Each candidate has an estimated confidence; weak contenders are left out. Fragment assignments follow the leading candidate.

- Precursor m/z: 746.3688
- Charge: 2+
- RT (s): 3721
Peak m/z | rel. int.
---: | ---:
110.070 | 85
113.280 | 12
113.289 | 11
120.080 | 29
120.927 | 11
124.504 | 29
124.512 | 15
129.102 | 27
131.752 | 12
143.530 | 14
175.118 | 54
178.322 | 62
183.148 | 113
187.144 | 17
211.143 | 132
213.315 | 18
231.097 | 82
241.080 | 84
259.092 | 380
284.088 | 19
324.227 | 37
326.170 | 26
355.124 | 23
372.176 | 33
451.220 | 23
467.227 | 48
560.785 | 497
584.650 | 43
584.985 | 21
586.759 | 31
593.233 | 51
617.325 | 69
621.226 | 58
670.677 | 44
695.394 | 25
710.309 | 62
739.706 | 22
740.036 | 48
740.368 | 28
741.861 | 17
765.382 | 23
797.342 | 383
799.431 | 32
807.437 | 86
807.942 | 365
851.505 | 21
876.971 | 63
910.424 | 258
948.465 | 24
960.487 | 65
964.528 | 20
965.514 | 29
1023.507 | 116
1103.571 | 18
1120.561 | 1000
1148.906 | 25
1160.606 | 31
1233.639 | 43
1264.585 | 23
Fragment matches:
  175.118 y_1
  183.148 IP-28 internal
  211.143 IP internal
  231.097 a_2
  241.080 b_2-18
  259.092 b_2
  324.227 IPL internal
  372.176 b_3
  451.220 b_4-18
  467.227 y_3
  560.785 y_9^2+
  617.325 y_10^2+
  695.394 b_6
  710.309 y_5
  797.342 y_6
  910.424 y_7
  1023.507 y_8
  1120.561 y_9
  1233.639 y_10
Ranked matches:
* EEIPLISQDYER, 0.99
Monoisotopic mass: 1490.7253 Da
Precursor error: -1.5 ppm
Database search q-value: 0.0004
Organism: Rhodotorula toruloides
Residues the ladder does not order: Q8-D9, Y10-E11

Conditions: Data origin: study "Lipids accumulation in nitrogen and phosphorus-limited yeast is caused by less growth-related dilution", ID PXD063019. Organisms in this study: Yarrowia lipolytica and Rhodotorula toruloides. The sample: strain: IFO0880; material: cells; method: label-free data-dependent acquisition, Orbitrap Fusion Lumos. The protease here was trypsin. For these spectra the fragmentation method was HCD.